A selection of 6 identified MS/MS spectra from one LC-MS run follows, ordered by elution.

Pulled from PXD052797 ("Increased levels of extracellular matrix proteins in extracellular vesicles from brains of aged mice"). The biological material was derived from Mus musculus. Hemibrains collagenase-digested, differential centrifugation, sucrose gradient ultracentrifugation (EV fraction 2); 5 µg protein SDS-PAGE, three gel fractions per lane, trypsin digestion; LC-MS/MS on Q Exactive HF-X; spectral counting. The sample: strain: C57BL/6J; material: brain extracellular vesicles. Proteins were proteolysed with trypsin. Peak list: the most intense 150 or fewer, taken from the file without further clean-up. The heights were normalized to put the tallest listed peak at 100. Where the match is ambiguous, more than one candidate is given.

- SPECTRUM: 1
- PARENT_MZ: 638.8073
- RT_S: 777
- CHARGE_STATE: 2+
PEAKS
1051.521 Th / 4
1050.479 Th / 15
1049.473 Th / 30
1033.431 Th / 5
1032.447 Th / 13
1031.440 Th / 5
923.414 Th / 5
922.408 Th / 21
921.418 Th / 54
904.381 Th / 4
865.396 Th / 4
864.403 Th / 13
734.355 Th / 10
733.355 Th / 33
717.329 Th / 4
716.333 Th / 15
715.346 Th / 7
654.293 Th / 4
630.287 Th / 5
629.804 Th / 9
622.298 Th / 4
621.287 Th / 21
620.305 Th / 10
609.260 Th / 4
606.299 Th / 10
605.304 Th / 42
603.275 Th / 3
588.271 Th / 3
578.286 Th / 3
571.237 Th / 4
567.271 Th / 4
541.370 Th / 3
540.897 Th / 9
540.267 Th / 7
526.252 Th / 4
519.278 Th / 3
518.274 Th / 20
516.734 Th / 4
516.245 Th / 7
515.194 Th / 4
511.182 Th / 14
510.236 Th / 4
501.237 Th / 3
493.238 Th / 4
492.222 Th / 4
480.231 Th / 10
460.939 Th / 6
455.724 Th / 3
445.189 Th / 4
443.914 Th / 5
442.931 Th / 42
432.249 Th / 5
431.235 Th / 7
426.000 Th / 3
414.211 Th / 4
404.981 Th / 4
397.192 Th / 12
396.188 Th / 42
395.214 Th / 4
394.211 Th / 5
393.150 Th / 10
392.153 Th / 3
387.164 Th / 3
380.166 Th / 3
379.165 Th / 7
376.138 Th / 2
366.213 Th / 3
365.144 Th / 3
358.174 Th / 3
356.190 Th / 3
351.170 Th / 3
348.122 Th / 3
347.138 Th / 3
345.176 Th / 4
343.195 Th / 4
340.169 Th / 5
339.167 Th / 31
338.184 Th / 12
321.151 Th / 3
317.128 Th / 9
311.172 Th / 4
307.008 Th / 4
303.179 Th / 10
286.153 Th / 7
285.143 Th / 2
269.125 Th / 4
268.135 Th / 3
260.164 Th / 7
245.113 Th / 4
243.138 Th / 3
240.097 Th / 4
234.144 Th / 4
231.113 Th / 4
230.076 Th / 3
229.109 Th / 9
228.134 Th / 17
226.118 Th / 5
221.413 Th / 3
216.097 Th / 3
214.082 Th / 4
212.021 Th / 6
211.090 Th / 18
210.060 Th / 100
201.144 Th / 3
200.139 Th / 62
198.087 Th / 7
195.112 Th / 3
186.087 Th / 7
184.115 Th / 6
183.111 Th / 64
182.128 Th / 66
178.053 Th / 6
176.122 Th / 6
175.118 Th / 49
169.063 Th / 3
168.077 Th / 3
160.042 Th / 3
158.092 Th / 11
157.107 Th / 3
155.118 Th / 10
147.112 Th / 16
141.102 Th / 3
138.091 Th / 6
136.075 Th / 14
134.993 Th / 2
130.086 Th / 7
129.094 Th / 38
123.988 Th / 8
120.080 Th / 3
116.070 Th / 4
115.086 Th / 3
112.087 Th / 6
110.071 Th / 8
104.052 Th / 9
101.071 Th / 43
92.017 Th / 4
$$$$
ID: QVQGMQSSQQR (0.99)
Formula: C49H85N19O19S
Source protein: V-type proton ATPase subunit G 2 (Atp6v1g2, Q9WTT4)
Measured neutral mass: 1275.600 Da
Assigned peaks:
101.071	a1
104.052	imm. M
112.087	imm. R-NH3
157.107	y1-H2O
158.092	y1-NH3
175.118	y1
176.122	y1+i
186.087	internal-QG
198.087	internal-QS-H2O
200.139	a2
201.144	a2+i
216.097	internal-QS
228.134	b2
286.153	y2-NH3
303.179	y2
317.128	internal-QGM
338.184	b3-H2O
339.167	b3-NH3
340.169	b3-NH3+i
347.138	internal-MQS
356.190	b3
358.174	y6-H2O²⁺
396.188	b4-NH3
397.192	b4-NH3+i
414.211	y3-NH3
431.235	y3
445.189	internal-QGMQ
501.237	y4-NH3
516.245	y9-H2O²⁺
516.734	y9-NH3²⁺
518.274	y4
519.278	y4+i
526.252	b5-H2O
588.271	y5-NH3
605.304	y5
629.804	prec-H2O²⁺
630.287	prec-NH3²⁺
654.293	b6-H2O
715.346	y6-H2O
716.333	y6-NH3
733.355	y6
734.355	y6+i
864.403	y7
904.381	y8-NH3
921.418	y8
1032.447	y9-NH3
1049.473	y9
1050.479	y9+i

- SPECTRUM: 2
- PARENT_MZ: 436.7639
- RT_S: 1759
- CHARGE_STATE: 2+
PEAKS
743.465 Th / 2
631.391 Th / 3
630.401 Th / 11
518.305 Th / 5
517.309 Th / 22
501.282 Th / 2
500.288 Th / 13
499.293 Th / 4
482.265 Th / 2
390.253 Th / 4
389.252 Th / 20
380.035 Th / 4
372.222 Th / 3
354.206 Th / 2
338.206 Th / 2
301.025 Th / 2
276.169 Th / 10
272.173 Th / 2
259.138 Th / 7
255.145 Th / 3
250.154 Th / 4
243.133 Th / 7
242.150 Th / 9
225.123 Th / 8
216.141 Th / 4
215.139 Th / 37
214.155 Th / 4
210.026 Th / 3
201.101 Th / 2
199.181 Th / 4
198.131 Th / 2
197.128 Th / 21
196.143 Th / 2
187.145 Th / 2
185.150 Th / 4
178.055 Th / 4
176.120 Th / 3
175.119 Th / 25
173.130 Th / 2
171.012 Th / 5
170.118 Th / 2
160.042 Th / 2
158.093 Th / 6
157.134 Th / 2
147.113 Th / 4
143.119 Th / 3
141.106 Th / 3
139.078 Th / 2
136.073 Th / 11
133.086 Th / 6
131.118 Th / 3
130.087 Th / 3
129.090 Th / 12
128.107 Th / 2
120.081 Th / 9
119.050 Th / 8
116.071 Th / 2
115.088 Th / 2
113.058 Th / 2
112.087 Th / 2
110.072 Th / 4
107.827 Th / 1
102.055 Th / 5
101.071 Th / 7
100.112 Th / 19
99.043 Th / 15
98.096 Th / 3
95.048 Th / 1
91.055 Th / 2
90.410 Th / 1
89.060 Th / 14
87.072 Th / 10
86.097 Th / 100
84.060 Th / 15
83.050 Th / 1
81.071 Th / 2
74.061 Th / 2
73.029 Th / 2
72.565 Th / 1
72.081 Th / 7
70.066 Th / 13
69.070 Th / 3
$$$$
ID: ELIQLTR (0.98)
Formula: C38H69N11O12
Measured neutral mass: 871.513 Da
Assigned peaks:
74.061	imm. T
86.097	imm. L/I
101.071	imm. Q
102.055	a1
112.087	imm. R-NH3
158.093	y1-NH3
175.119	y1
176.120	y1+i
214.155	internal-IQ-CO
215.139	a2
216.141	a2+i
225.123	b2-H2O
242.150	internal-IQ
243.133	b2
250.154	y4-H2O²⁺
259.138	y2-NH3
276.169	y2
338.206	b3-H2O
372.222	y3-NH3
389.252	y3
390.253	y3+i
499.293	y4-H2O
500.288	y4-NH3
517.309	y4
630.401	y5
743.465	y6

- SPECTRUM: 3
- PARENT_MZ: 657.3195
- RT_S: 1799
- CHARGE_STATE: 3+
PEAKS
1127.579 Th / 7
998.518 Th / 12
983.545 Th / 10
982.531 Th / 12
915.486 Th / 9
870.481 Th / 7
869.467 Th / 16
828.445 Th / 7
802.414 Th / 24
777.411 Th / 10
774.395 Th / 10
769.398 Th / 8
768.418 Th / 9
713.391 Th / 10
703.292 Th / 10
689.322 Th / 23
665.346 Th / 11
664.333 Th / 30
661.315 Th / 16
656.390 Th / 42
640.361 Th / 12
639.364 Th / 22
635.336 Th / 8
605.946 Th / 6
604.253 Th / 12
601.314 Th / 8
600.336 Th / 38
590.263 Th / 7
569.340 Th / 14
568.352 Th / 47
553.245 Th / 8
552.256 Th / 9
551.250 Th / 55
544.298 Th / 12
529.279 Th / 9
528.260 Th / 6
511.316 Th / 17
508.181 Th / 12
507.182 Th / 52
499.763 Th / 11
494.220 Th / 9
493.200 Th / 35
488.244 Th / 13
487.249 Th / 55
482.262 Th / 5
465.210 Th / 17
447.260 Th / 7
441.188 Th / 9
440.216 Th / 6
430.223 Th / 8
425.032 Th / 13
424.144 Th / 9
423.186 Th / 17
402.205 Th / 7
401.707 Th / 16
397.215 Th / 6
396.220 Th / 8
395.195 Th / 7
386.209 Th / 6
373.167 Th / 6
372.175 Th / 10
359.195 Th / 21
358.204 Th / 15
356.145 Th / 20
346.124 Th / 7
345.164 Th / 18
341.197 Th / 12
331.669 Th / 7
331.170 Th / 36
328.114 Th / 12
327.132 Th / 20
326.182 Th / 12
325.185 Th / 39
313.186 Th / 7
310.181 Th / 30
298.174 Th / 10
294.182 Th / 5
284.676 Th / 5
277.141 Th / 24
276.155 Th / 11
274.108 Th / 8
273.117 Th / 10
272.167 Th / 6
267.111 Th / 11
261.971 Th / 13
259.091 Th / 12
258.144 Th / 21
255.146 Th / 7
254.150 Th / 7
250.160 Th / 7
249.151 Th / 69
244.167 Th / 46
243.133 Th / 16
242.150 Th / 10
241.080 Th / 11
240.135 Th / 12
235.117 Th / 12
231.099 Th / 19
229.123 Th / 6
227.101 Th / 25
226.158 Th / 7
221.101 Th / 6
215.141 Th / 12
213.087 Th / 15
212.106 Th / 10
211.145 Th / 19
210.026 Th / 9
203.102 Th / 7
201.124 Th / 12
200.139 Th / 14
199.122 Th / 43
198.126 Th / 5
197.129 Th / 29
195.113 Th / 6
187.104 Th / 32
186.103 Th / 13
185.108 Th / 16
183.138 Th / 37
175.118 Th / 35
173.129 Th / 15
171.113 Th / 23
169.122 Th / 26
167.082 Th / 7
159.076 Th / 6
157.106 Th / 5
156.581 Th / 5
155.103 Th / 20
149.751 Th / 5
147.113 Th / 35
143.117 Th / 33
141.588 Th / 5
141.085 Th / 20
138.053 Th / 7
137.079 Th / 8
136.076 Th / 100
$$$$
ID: YIEESIGESANLLGAM[Oxidation]EK (0.90)
Formula: C84H136N20O32S
Source protein: Vesicular glutamate transporter 2 (Slc17a6, Q8BLE7)
Measured neutral mass: 1968.937 Da
Assigned peaks:
136.076	imm. Y
137.079	imm. Y+i
147.113	y1
258.144	y2-H2O
276.155	y2
423.186	y3
487.249	y5-CH4SO
494.220	y4
551.250	y5
552.256	y5+i
600.336	y6-CH4SO
604.253	b5-H2O
664.333	y6
777.411	y7

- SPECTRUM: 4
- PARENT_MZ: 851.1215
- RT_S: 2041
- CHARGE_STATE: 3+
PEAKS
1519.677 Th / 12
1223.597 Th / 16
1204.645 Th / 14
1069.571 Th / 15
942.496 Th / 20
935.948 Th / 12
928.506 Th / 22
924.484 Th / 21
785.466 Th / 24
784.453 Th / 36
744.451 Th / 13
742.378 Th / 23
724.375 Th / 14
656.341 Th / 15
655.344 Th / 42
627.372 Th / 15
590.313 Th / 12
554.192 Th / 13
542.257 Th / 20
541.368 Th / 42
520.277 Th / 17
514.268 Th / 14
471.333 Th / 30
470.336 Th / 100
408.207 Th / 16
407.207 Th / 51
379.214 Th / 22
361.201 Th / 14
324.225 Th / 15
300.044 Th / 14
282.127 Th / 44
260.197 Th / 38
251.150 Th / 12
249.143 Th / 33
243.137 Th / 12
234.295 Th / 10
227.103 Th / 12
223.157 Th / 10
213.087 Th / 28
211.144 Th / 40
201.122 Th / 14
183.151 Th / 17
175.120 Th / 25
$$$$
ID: YIQHISLSPDSIQNDEAVAPLLK (0.90)
Formula: C114H183N29O37
Source protein: BAI1-associated protein 3 (Baiap3, Q80TT2)
Measured neutral mass: 2550.343 Da
Assigned peaks:
260.197	y2
324.225	internal-PLL
470.336	y4
514.268	a4
520.277	b9²⁺
541.368	y5
542.257	b4
590.313	y11-H2O²⁺
655.344	b5
724.375	b6-H2O
742.378	b6
924.484	b8-H2O
942.496	b8
1069.571	y10
1223.597	b11-H2O

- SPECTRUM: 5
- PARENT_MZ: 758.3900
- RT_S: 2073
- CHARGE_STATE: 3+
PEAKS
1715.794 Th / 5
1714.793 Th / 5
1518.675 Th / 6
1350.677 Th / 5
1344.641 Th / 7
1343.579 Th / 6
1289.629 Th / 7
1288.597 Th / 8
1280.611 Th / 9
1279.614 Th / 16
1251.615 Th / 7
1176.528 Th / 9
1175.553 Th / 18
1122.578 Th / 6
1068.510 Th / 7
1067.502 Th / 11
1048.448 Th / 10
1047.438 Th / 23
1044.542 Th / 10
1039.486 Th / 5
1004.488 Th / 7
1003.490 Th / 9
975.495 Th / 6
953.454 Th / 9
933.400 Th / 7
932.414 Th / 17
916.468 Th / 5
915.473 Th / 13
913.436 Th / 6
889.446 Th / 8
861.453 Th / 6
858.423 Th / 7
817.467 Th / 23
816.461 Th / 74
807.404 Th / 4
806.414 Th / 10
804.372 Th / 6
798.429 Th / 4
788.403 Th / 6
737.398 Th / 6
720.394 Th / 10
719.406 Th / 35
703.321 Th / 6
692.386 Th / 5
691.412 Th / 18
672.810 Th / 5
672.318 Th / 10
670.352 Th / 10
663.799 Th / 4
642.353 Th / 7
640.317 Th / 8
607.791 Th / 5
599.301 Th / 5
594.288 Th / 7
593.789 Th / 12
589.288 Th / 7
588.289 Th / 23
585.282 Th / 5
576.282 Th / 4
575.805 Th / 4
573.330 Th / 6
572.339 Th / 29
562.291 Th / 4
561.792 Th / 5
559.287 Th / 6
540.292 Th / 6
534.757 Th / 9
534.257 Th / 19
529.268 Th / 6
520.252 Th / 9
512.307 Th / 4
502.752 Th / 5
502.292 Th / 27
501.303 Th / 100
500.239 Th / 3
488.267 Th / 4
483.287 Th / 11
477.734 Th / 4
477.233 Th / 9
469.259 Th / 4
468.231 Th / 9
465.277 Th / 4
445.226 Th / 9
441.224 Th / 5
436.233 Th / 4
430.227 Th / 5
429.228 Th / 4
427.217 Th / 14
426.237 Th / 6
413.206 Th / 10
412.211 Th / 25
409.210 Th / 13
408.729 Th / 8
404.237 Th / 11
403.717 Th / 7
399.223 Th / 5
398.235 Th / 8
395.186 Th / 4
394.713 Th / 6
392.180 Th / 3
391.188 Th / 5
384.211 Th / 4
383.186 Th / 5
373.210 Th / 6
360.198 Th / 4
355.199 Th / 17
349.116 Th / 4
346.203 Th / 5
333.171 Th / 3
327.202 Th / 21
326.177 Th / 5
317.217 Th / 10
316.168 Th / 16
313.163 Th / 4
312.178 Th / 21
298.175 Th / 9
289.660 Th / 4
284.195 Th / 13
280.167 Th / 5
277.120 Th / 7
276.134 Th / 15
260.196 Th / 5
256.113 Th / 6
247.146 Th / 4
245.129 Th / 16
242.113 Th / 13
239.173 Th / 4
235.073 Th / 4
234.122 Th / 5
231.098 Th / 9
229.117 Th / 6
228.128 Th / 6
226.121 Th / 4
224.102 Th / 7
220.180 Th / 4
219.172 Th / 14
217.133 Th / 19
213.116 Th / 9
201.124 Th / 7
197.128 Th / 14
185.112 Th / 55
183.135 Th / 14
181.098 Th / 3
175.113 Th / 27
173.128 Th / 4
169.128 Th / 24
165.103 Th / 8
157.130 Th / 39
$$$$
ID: ALVFQPVTELKDQTDFEHR (0.90)
Formula: C102H157N27O32
Source protein: ATP-dependent 6-phosphofructokinase, muscle type (Pfkm, P47857)
Measured neutral mass: 2272.148 Da
Assigned peaks:
284.195	b3
312.178	y2
441.224	y3
588.289	y4
589.288	y4+i
703.321	y5
804.372	y6
913.436	y15-NH3²⁺
932.414	y7
1047.438	y8
1048.448	y8+i
1175.553	y9

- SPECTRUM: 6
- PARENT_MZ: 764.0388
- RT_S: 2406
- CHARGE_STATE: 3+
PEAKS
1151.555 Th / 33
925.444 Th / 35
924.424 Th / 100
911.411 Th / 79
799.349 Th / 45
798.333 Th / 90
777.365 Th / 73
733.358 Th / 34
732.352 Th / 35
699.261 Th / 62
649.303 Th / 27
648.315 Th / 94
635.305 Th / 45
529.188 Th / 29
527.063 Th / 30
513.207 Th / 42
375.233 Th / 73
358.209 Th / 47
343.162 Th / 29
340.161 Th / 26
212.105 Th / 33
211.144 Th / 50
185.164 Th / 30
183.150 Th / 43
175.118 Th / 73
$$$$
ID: HDM[Oxidation]IGEVILDNLFEASDLSR (0.90)
Formula: C98H156N26O35S
Source protein: Synaptotagmin-6 (Syt6, Q9R0N8)
Measured neutral mass: 2289.095 Da
Assigned peaks:
175.118	y1
358.209	y3-NH3
375.233	y3
513.207	b4
648.315	y6
699.261	b6
777.365	y7
798.333	b7
911.411	b8
924.424	y8
1151.555	y10